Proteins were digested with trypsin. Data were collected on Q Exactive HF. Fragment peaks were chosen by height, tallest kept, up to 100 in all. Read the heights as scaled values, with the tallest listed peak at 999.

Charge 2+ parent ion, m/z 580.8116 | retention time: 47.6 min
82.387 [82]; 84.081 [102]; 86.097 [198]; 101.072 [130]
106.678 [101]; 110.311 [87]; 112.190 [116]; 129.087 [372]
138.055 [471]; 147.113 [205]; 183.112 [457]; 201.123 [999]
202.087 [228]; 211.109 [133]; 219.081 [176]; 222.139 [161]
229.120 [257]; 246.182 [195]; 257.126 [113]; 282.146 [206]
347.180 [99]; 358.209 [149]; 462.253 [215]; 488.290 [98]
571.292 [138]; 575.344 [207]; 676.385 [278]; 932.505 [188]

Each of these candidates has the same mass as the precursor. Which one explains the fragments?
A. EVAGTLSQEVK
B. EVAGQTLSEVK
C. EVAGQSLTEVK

B
b and y ions that find a matching peak: 4 for A, 7 for B and 5 for C.

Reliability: 99%
Labelled peaks:
84.08 immonium K-17
86.10 immonium L/I
101.07 immonium Q
147.11 y1
201.12 a2
211.11 b2-18
229.12 b2
246.18 y2
257.13 internal AGQ
282.15 b3-18
462.25 y4
575.34 y5
676.39 y6
932.51 y9